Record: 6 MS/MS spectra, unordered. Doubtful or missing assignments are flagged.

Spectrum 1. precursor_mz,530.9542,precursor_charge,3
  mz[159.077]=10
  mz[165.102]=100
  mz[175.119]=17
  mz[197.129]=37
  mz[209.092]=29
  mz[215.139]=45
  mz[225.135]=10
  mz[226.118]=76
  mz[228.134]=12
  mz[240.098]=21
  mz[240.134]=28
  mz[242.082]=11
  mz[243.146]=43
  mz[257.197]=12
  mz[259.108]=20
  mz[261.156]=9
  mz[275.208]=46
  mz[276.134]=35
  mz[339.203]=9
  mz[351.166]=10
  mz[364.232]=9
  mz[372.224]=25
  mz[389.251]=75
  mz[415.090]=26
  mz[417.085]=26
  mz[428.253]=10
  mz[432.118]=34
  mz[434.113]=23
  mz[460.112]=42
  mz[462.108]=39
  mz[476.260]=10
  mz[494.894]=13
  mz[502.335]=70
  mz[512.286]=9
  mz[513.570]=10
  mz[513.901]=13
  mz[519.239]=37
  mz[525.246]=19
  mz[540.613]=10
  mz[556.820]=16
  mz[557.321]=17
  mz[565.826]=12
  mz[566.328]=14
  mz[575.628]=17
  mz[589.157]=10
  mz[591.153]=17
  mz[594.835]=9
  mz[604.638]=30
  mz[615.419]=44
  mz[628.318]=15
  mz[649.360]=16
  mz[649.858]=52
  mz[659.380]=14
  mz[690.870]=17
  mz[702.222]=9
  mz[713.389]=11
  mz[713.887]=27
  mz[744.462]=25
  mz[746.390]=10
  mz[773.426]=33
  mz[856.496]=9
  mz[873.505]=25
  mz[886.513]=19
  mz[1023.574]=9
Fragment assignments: 257.197 (y2-H2O) | 259.108 (b2-NH3) | 275.208 (y2) | 276.134 (b2) | 351.166 (b5-NH3++) | 372.224 (y3-NH3) | 389.251 (y3) | 428.253 (y7-H2O++) | 502.335 (y4) | 615.419 (y5) | 649.360 (y10-H2O++) | 649.858 (y10-NH3++) | 713.389 (y11-H2O++) | 713.887 (y11-NH3++) | 744.462 (y6) | 873.505 (y7)
Putative IDs:
1. FQQEK[Carbamidomethyl]EELINKK | 65%
2. FQQE[Carbamidomethyl]KEELINKK | 10%

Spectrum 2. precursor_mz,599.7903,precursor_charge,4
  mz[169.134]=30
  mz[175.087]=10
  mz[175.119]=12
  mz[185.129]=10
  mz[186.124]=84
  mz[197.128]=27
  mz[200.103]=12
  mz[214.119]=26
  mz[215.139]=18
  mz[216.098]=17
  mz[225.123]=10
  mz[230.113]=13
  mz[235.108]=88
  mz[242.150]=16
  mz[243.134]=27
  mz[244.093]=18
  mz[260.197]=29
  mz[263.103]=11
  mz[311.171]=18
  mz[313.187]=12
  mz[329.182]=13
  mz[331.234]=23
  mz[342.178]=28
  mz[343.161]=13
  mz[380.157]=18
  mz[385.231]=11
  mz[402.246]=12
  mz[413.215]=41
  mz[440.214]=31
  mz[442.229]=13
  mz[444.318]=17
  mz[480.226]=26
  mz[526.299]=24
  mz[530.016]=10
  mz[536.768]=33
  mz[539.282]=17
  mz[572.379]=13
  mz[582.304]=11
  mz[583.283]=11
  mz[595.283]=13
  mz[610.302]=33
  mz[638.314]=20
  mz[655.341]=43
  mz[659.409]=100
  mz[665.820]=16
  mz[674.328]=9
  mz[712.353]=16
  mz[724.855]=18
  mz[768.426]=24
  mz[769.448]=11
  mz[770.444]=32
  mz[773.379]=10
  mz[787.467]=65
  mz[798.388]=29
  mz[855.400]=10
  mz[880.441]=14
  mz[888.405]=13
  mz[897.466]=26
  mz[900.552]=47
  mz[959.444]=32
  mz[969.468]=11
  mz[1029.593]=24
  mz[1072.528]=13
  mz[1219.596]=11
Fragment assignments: 175.119 (y1) | 235.108 (a2) | 263.103 (b2) | 311.171 (internal PVN) | 343.161 (internal VNE) | 402.246 (y3) | 440.214 (internal PVNE) | 442.229 (internal VNEV) | 480.226 (y8++) | 536.768 (y9++) | 539.282 (internal PVNEV) | 595.283 (parent-H2O++++) | 610.302 (y10++) | 665.820 (y11-NH3++) | 674.328 (y11++) | 724.855 (y12++) | 773.379 (y6) | 798.388 (y13++) | 888.405 (y7) | 959.444 (y8) | 969.468 (y16++) | 1072.528 (y9) | 1219.596 (y10)
Putative IDs:
1. DFPVNEVFTQFLADN[Ammonia-loss]HHQVR | 70%

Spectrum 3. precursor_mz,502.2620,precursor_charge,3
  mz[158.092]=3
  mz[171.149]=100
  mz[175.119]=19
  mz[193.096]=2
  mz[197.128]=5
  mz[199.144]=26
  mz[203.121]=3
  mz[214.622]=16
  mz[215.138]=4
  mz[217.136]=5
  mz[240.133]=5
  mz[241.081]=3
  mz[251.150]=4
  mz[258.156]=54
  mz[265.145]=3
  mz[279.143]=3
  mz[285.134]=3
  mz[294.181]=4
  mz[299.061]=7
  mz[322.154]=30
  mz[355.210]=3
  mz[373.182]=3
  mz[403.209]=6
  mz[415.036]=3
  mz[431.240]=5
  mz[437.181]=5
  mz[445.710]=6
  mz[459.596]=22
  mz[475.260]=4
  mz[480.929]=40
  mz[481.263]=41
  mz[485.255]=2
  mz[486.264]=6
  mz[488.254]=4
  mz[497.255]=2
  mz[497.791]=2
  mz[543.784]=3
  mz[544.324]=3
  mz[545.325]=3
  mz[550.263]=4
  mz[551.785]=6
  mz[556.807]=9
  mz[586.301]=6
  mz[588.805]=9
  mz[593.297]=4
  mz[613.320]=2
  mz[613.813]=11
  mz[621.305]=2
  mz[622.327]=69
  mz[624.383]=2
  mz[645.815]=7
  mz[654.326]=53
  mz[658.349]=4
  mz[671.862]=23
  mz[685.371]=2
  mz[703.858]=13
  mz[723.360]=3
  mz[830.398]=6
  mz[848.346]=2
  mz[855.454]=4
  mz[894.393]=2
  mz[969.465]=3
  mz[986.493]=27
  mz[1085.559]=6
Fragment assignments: 158.092 (y1-NH3) | 175.119 (y1) | 214.622 (b3++) | 279.143 (b4++) | 403.209 (y3) | 445.710 (b7++) | 485.255 (y4-NH3) | 551.785 (b9++)
Putative IDs:
1. RRDEM[Dioxidation]LGLVPMR | 40%

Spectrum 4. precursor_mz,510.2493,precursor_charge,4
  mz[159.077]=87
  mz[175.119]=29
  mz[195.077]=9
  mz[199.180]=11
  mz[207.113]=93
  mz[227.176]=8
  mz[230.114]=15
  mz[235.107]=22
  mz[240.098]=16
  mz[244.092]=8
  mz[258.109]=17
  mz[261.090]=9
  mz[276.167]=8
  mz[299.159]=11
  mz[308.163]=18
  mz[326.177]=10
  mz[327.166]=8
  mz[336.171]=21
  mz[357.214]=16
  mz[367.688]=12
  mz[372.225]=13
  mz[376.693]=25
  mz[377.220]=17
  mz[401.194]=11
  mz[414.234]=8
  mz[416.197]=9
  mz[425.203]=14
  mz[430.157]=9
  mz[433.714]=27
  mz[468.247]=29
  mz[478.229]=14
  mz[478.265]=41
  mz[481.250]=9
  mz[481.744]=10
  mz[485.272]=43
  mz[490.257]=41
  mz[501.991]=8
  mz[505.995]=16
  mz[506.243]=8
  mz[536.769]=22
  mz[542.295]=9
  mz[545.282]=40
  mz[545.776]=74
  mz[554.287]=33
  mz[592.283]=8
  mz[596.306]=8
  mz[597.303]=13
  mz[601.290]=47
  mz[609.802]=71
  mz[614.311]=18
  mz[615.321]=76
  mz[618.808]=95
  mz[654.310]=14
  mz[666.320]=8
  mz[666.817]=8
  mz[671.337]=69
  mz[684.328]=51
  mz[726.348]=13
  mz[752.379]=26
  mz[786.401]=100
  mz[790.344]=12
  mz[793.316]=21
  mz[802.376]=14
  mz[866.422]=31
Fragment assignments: 175.119 (y1) | 230.114 (internal QE-CO) | 240.098 (internal QE-H2O) | 244.092 (internal DQ) | 258.109 (internal QE) | 261.090 (internal EM) | 276.167 (y2) | 299.159 (y5-H2O++) | 308.163 (y5++) | 327.166 (b5-H2O++) | 336.171 (b5++) | 367.688 (y6-H2O++) | 376.693 (y6++) | 414.234 (b3) | 425.203 (y7-NH3++) | 433.714 (y7++) | 478.265 (y4) | 481.250 (y8-H2O++) | 481.744 (y8-NH3++) | 490.257 (y8++) | 505.995 (parent-NH3++++) | 506.243 (parent-NH3++++ iso1) | 542.295 (b4) | 545.282 (y9-H2O++) | 545.776 (y9-NH3++) | 554.287 (y9++) | 609.802 (y10-H2O++) | 615.321 (y5) | 618.808 (y10++) | 654.310 (b5-NH3) | 671.337 (b5) | 684.328 (y11++) | 752.379 (y6) | 802.376 (b6) | 866.422 (y7)
Putative IDs:
1. K[Carbamidomethyl]LDQEMEQLNHHTTTR | 35%
2. KLDQE[Carbamidomethyl]MEQLNHHTTTR | 35%

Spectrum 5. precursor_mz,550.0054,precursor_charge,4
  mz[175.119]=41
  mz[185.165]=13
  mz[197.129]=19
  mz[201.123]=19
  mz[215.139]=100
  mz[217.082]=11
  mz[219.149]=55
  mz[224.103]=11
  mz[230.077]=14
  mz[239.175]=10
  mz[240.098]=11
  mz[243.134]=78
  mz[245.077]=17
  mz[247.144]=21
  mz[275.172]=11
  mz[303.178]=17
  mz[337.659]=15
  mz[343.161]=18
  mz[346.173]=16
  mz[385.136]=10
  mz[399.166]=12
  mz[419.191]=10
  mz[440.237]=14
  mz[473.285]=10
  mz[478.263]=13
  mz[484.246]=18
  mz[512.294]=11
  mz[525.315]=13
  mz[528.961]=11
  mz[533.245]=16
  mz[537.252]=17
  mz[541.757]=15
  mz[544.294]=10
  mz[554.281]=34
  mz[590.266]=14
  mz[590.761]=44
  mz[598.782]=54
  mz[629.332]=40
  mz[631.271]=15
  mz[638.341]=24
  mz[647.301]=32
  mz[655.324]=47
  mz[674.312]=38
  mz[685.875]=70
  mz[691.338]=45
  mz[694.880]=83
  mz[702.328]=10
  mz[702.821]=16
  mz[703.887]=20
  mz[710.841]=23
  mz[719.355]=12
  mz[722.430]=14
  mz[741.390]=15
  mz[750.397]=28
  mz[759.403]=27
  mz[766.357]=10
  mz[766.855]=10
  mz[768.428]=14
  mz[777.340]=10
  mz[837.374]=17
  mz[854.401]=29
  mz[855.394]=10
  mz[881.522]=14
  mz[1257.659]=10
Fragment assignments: 175.119 (y1) | 217.082 (internal TD) | 219.149 (a2) | 230.077 (internal ND) | 245.077 (internal DE) | 247.144 (b2) | 303.178 (y2) | 337.659 (y5-NH3++) | 343.161 (internal LND) | 346.173 (y5++) | 419.191 (y6-NH3++) | 440.237 (y3) | 484.246 (y7++) | 533.245 (y8-NH3++) | 537.252 (y4-NH3) | 541.757 (y8++) | 554.281 (y4) | 590.266 (y9-NH3++) | 598.782 (y9++) | 631.271 (b6-NH3) | 655.324 (y10++) | 674.312 (y5-NH3) | 691.338 (y5) | 702.328 (y11-NH3++) | 710.841 (y11++) | 766.357 (y12-H2O++) | 766.855 (y12-NH3++) | 777.340 (b7) | 837.374 (y6-NH3) | 854.401 (y6)
Putative IDs:
1. VFQGTDEQ[Ammonia-loss]LNDLYHNHQR | 55%
2. VFQ[Ammonia-loss]GTDEQLNDLYHNHQR | 15%

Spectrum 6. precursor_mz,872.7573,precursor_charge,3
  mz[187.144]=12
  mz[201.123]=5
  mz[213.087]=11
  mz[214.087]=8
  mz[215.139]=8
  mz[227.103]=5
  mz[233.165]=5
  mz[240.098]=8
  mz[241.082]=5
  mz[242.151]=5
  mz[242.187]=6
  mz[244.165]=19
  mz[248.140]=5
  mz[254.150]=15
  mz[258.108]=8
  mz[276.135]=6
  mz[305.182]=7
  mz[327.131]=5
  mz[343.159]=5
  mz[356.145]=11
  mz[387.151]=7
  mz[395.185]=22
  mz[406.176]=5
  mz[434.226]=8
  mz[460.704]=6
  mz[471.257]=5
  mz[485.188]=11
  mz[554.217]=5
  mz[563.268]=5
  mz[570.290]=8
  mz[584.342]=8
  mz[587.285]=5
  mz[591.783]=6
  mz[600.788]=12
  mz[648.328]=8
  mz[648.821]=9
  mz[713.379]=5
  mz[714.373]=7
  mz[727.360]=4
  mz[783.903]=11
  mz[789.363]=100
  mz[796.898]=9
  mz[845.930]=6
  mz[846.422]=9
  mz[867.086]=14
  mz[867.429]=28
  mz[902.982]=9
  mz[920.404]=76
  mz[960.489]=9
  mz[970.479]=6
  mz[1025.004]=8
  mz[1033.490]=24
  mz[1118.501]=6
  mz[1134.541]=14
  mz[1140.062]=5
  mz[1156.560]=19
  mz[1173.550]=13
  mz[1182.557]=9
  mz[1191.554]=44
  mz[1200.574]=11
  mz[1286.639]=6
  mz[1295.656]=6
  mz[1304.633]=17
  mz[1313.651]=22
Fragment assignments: no ion series assigned
Putative IDs: none found

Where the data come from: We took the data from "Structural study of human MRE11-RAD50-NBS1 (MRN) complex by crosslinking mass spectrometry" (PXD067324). The sample under study is from Homo sapiens. Cleaved with trypsin. MS instrument: Orbitrap Exploris 480. Processing: isotope clusters collapsed and converted to charge 1; other peaks left as measured.